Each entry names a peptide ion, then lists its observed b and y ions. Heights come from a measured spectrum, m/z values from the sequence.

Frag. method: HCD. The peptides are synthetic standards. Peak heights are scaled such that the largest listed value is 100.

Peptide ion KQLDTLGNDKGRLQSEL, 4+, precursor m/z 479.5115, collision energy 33
MZ: 132.102; ab: 100; assignment: y_1
MZ: 257.161; ab: 9; assignment: b_2
MZ: 293.663; ab: 6; assignment: b_5 2+
MZ: 348.177; ab: 2; assignment: y_3
MZ: 349.193; ab: 1; assignment: y_9 3+
MZ: 350.205; ab: 3; assignment: b_6 2+
MZ: 370.245; ab: 9; assignment: b_3
MZ: 435.738; ab: 4; assignment: b_8 2+
MZ: 442.909; ab: 3; assignment: b_12 3+
MZ: 465.772; ab: 4; assignment: y_8 2+
MZ: 485.272; ab: 31; assignment: b_4
MZ: 523.285; ab: 12; assignment: y_9 2+
MZ: 523.290; ab: 12; assignment: b_14 3+
MZ: 552.301; ab: 15; assignment: b_15 3+
MZ: 580.307; ab: 19; assignment: y_10 2+
MZ: 585.809; ab: 9; assignment: b_11 2+
MZ: 586.320; ab: 81; assignment: b_5
MZ: 595.315; ab: 23; assignment: b_16 3+
MZ: 596.315; ab: 5; assignment: y_16 3+
MZ: 608.818; ab: 59; assignment: y_11 2+
MZ: 665.360; ab: 10; assignment: y_12 2+
MZ: 699.404; ab: 6; assignment: b_6
MZ: 715.884; ab: 3; assignment: y_13 2+
MZ: 720.402; ab: 4; assignment: b_13 2+
MZ: 756.425; ab: 4; assignment: b_7
MZ: 784.431; ab: 5; assignment: b_14 2+
MZ: 802.442; ab: 9; assignment: y_7
MZ: 827.947; ab: 3; assignment: b_15 2+
MZ: 870.468; ab: 4; assignment: b_8
MZ: 930.537; ab: 2; assignment: y_8
MZ: 985.495; ab: 2; assignment: b_9

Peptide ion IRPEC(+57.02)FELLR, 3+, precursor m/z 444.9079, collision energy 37
MZ: 175.119; ab: 95; assignment: y_1
MZ: 201.147; ab: 1; assignment: y_3 2+
MZ: 248.648; ab: 2; assignment: b_4 2+
MZ: 270.192; ab: 50; assignment: b_2
MZ: 288.203; ab: 43; assignment: y_2
MZ: 328.663; ab: 8; assignment: b_5 2+
MZ: 367.245; ab: 5; assignment: b_3
MZ: 401.287; ab: 100; assignment: y_3
MZ: 402.197; ab: 1; assignment: b_6 2+
MZ: 496.288; ab: 95; assignment: b_4
MZ: 530.330; ab: 99; assignment: y_4
MZ: 610.316; ab: 12; assignment: y_9 2+
MZ: 656.318; ab: 47; assignment: b_5
MZ: 677.398; ab: 45; assignment: y_5
MZ: 803.387; ab: 9; assignment: b_6
MZ: 837.429; ab: 8; assignment: y_6
MZ: 932.429; ab: 7; assignment: b_7
MZ: 966.471; ab: 5; assignment: y_7

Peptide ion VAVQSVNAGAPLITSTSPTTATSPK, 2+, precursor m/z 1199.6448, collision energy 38
MZ: 147.113; ab: 21; assignment: y_1
MZ: 171.113; ab: 62; assignment: b_2
MZ: 244.166; ab: 44; assignment: y_2
MZ: 270.181; ab: 27; assignment: b_3
MZ: 331.198; ab: 35; assignment: y_3
MZ: 398.240; ab: 14; assignment: b_4
MZ: 432.245; ab: 26; assignment: y_4
MZ: 485.272; ab: 23; assignment: b_5
MZ: 503.282; ab: 23; assignment: y_5
MZ: 604.330; ab: 22; assignment: y_6
MZ: 769.420; ab: 15; assignment: b_8
MZ: 802.430; ab: 100; assignment: y_8
MZ: 889.463; ab: 34; assignment: y_9
MZ: 990.510; ab: 21; assignment: y_10
MZ: 1077.542; ab: 35; assignment: y_11
MZ: 1178.590; ab: 25; assignment: y_12
MZ: 1501.811; ab: 51; assignment: y_15
MZ: 1629.869; ab: 11; assignment: y_17

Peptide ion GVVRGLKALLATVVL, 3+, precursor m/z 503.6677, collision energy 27
MZ: 132.102; ab: 100; assignment: y_1
MZ: 231.170; ab: 35; assignment: y_2
MZ: 539.858; ab: 14; assignment: b_11 2+
MZ: 582.372; ab: 23; assignment: b_6
MZ: 590.382; ab: 27; assignment: b_12 2+
MZ: 639.916; ab: 63; assignment: b_13 2+
MZ: 689.451; ab: 16; assignment: b_14 2+
MZ: 781.504; ab: 9; assignment: b_8